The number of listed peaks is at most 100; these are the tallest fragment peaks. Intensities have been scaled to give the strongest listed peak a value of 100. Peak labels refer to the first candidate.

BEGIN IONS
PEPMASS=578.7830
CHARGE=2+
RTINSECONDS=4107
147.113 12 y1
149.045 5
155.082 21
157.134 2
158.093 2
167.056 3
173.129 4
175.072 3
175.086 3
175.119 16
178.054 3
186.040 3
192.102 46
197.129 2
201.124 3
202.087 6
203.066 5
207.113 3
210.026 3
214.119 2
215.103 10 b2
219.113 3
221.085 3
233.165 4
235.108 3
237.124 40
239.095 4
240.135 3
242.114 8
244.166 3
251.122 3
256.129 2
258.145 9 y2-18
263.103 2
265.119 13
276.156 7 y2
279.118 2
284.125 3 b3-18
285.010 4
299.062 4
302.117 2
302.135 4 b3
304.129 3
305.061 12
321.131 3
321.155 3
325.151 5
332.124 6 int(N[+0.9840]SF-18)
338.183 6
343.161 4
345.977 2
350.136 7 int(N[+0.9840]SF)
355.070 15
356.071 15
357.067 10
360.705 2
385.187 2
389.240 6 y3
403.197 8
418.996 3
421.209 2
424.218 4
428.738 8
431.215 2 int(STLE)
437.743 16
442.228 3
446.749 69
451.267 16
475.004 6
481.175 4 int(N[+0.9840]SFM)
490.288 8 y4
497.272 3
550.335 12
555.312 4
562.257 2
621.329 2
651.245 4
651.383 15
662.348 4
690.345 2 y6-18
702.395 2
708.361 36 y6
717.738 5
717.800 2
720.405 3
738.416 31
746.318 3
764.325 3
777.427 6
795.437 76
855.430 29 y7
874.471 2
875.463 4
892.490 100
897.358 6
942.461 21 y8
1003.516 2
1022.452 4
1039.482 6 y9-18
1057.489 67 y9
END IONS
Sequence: VN[+0.9840]SFMSTLEK
Match probability: 98%
Modifications: deamidation on N2 | Cleavages seen: 8 of 9 | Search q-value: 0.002 | Protein: Apolipoprotein A-IV (Apoa4, P06728) | Location: 351-360 | Taxon: Mus musculus | Measured neutral mass: 1155.551 Da

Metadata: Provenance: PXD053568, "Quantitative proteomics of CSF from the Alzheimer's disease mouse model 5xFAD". The sample was taken from Mus musculus. The study tests how amyloid pathology in the 5xFAD Alzheimer's disease mouse model changes the cerebrospinal fluid proteome, using an improved CSF collection method. CSF from 7-month-old 5xFAD mice and wild-type littermates (n = 5 each) was analysed by label-free LC-MS/MS with both data-dependent and data-independent acquisition. Sample conditions: material: cerebrospinal fluid. The peptides come from proteins digested with trypsin. Setup: Q Exactive HF, HCD.